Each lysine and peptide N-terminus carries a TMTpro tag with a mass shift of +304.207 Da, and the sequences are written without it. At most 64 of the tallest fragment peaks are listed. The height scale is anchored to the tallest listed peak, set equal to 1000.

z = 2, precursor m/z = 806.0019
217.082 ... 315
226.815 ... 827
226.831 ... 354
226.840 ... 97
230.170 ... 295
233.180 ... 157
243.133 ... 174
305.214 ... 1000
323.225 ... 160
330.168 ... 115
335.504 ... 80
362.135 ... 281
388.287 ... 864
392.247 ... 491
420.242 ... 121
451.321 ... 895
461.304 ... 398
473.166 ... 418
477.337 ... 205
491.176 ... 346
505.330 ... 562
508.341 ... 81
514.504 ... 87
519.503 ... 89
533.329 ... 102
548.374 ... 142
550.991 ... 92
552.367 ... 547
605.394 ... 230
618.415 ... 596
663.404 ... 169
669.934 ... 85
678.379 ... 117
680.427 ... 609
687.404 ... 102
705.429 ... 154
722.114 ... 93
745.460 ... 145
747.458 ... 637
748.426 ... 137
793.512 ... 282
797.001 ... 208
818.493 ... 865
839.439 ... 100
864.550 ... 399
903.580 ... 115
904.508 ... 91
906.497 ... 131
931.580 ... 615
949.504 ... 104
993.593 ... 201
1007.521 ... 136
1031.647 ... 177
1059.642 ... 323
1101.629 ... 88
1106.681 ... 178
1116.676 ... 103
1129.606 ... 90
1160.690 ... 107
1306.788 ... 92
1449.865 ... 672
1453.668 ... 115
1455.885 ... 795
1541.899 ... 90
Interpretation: SIIEAIQTK
Match probability: 99%
Lower-ranked matches: none
PTMs: only the fixed ones
Formula: C60[13C]14H129N13[15N]4O21
Monoisotopic mass: 1609.9900 Da
Error: -0.5 ppm
From protein: Exonuclease (B9G79_03145, A0A1Z3N582)
Position in protein: 209-217
Organism: Bdellovibrio bacteriovorus
Measured neutral mass: 1609.989 Da
Fragment ions: tag ion = 305.214, y1 = 451.321, b5 = 818.493, b4 = 747.458, b6 = 931.580, y3 = 680.427, b3 = 618.415, b2 = 505.330, y2 = 552.367, b1 = 392.247, y5 = 864.550, b7 = 1059.642, y4 = 793.512, precursor-H2O 2+ = 797.001, a2 = 477.337, y6 = 993.593, y7 = 1106.681, a7 = 1031.647, int IE = 243.133, y3-NH3 = 663.404, a6 = 903.580, b8 = 1160.690

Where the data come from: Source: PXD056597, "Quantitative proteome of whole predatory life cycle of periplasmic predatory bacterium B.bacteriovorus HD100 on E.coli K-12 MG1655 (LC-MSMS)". The sample originates from Bdellovibrio bacteriovorus HD100. The sample: strain: HD100 and K-12 MG1655; material: cell pellet; genotype: wild type; medium: Ca/HEPES buffer. Cleavage enzyme: trypsin. The mass spectrometer was Orbitrap Fusion Lumos.